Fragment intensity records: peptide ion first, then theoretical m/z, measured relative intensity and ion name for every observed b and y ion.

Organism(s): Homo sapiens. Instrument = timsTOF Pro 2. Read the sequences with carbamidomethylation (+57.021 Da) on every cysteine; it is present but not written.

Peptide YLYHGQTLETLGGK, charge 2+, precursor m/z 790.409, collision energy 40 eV
374.24; 51 y4 | 475.29; 50 y5 | 577.28; 48 b4
604.33; 37 y6 | 717.41; 69 y7 | 762.36; 58 b6
818.46; 100 y8 | 863.40; 16 b7 | 946.52; 48 y9
976.49; 73 b8 | 1003.54; 59 y10 | 1140.60; 50 y11
1206.58; 45 b10

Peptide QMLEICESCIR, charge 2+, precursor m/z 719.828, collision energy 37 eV
175.12; 72 y1 | 535.27; 79 y4 | 664.31; 70 y5
824.34; 52 y6 | 904.39; 75 b7 | 937.42; 73 y7
1066.47; 100 y8 | 1179.55; 65 y9

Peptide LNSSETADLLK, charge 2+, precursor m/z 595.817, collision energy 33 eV
373.28; 54 y3 | 559.34; 31 y5 | 660.39; 59 y6
789.44; 51 y7 | 963.50; 100 y9 | 1077.54; 24 y10

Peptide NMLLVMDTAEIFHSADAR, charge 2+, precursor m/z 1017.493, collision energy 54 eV
359.17; 74 b3 | 472.26; 89 b4 | 519.25; 86 y5
571.33; 58 b5 | 656.31; 33 y6 | 803.38; 46 y7
916.46; 85 y8 | 1045.51; 29 y9 | 1116.54; 38 y10
1217.59; 46 y11 | 1378.67; 15 b12 | 1463.66; 100 y13

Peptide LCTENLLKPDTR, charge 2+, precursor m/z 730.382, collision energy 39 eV
274.12; 18 b2 | 276.17; 100 y2 | 375.17; 33 b3
391.19; 42 y3 | 488.25; 32 y4 | 504.21; 25 b4
616.34; 34 y5 | 618.26; 48 b5 | 729.43; 47 y6
731.34; 64 b6 | 842.51; 44 y7 | 844.42; 24 b7
956.55; 3 y8 | 1085.59; 6 y9 | 1184.60; 22 b10
1186.64; 24 y10

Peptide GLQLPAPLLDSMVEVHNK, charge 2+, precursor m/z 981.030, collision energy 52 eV
299.17; 76 b3 | 398.21; 53 y3 | 497.28; 94 y4
509.31; 50 b5 | 580.35; 100 b6 | 626.33; 44 y5
725.39; 60 y6 | 790.48; 36 b8 | 943.47; 69 y8
1058.49; 56 y9 | 1236.67; 49 b12 | 1381.71; 56 y12
1549.80; 43 y14

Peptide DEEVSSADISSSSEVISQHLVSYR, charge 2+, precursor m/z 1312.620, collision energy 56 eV
374.12; 75 b3 | 425.21; 100 y3 | 473.19; 62 b4
524.28; 59 y4 | 637.37; 55 y5 | 774.43; 41 y6
833.32; 23 b8 | 902.48; 34 y7 | 989.52; 6 y8
1102.60; 23 y9 | 1417.74; 34 y12

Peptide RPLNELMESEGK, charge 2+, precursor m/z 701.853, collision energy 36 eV
333.18; 38 y3 | 610.33; 75 b5 | 723.41; 100 b6
854.46; 51 b7 | 922.42; 44 y8 | 983.50; 51 b8
1070.53; 41 b9 | 1199.57; 23 b10 | 1246.60; 22 y11

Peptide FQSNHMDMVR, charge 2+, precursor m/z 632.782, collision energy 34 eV
477.21; 65 b4 | 520.25; 83 y4 | 614.27; 71 b5
651.30; 16 y5 | 788.35; 59 y6 | 902.40; 100 y7
989.43; 52 y8

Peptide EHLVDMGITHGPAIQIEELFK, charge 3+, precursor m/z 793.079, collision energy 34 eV
380.19; 67 b3 | 453.75; 76 y7++ | 479.26; 48 b4
594.29; 43 b5 | 595.78; 59 b11++ | 665.35; 34 y5
679.83; 67 b13++ | 691.38; 72 y12++ | 725.33; 50 b6
736.37; 45 b14++ | 741.90; 41 y13++ | 778.43; 32 y6
782.35; 42 b7 | 798.44; 23 y14++ | 800.40; 100 b15++
826.95; 43 y15++ | 856.94; 35 b16++ | 892.47; 46 y16++
895.43; 46 b8 | 906.49; 46 y7 | 921.46; 58 b17++
949.99; 30 y17++ | 996.48; 44 b9 | 999.52; 37 y18++
1019.58; 36 y8 | 1056.06; 68 y19++ | 1190.56; 40 b11
1244.69; 25 y11

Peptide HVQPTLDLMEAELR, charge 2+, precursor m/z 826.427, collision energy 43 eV
237.13; 75 b2 | 365.19; 63 b3 | 417.25; 27 y3
617.33; 46 y5 | 676.38; 21 b6 | 791.40; 39 b7
861.45; 19 y7 | 904.49; 100 b8 | 976.48; 43 y8
1089.56; 33 y9 | 1190.61; 45 y10 | 1287.66; 38 y11
1415.72; 28 y12

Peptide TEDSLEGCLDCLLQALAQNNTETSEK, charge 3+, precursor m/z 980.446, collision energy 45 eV
346.12; 24 b3 | 363.19; 75 y3 | 433.16; 55 b4
464.24; 60 y4 | 546.24; 62 b5 | 593.28; 65 y5
675.28; 95 b6 | 694.33; 87 y6 | 732.30; 42 b7
808.37; 57 y7 | 892.34; 59 b8 | 910.45; 29 y16++
922.41; 74 y8 | 1005.42; 69 b9 | 1050.47; 52 y9
1121.51; 100 y10 | 1234.59; 59 y11 | 1280.48; 20 b11
1305.63; 46 y12 | 1393.56; 27 b12

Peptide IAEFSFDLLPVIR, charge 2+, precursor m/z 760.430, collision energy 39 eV
314.17; 24 b3 | 484.32; 28 y4 | 597.41; 37 y5
710.49; 28 y6 | 810.37; 38 b7 | 825.52; 100 y7
923.45; 24 b8 | 972.59; 44 y8 | 1059.62; 7 y9
1206.69; 38 y10

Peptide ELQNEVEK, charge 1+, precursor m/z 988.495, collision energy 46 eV
371.19; 72 b3 | 375.22; 86 y3 | 618.31; 29 y5
713.35; 80 b6 | 746.37; 84 y6 | 842.39; 100 b7
859.45; 36 y7